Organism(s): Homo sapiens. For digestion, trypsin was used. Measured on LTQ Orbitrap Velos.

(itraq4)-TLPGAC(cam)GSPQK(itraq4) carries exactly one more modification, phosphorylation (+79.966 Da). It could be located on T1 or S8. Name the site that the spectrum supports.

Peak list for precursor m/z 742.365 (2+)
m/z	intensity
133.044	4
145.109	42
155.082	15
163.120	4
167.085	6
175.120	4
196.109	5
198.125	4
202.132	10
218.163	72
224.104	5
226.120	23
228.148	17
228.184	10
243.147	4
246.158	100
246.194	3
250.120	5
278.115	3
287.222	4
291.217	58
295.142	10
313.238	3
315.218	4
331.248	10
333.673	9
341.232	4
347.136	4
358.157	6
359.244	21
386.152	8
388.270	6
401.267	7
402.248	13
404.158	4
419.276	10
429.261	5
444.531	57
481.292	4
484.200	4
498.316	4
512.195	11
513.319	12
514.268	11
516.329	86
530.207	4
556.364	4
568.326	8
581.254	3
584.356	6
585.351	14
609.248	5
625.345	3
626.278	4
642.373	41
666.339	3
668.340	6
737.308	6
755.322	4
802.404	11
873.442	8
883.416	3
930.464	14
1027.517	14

Fits S8, not T1: b1+ at 246.158, b2+ at 359.244 and b4+ at 513.319. The site is S8, that is, (itraq4)-TLPGAC(cam)GS(ph)PQK(itraq4).

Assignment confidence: high
Assigned peaks:
133.044	immonium C(cam)
145.109	tag ion
155.082	int. PG
198.125	int. PQ-CO
218.163	a1+
226.120	int. PQ
246.158	b1+
291.217	y1+
331.248	a2+
341.232	b2-H2O+
359.244	b2+
386.152	int. PGAC(cam)
401.267	y2-H2O+
402.248	y2-NH3+
419.276	y2+
498.316	y3-H2O+
513.319	b4+
514.268	y9-H3PO4++
516.329	y3+
556.364	a5+
584.356	b5+
585.351	y4-H3PO4+
642.373	y5-H3PO4+
802.404	y6-H3PO4+
873.442	y7-H3PO4+
930.464	y8-H3PO4+
1027.517	y9-H3PO4+